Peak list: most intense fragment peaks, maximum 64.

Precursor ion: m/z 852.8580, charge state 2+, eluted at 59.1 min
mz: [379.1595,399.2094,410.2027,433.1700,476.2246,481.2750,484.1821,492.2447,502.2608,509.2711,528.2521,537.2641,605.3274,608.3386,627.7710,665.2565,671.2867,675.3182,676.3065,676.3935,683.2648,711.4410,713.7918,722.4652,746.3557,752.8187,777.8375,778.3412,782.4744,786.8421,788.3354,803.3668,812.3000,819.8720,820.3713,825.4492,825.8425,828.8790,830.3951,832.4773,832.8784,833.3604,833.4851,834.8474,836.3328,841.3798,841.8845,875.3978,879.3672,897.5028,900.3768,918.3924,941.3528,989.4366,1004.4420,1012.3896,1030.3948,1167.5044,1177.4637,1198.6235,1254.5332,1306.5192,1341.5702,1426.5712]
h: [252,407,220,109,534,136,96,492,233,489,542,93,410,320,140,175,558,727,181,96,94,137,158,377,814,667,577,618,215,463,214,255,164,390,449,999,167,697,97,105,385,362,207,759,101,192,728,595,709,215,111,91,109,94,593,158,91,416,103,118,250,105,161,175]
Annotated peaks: 399.21: y3 | 528.25: y4 | 675.32: y5 | 746.36: y6 | 875.40: y7 | 1004.44: y8 | 1167.50: y9 | 1254.53: y10 | 627.77: y10²⁺ | 1341.57: y11 | 671.29: y11²⁺ | 752.82: y12²⁺ | 788.34: y13²⁺ | 1030.39: b9 | 1177.46: b10 | 433.17: b4-H2O | 683.26: b6-H2O | 812.30: b7-H2O | 941.35: b8-H2O | 1012.39: b9-H2O
Assignment: EAYSSYQ[+0.9840]EAFQ[+0.9840]SHR
Conf.: 99%
Modified residues: deamidation on Q7 and deamidation on Q11
Precursor mass error: -2.9 ppm
Intensity explained: 33%
Bond coverage: 11 of 13
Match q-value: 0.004

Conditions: Digestion protease: trypsin. MS/MS on LTQ Orbitrap Velos, fragmentation by CID.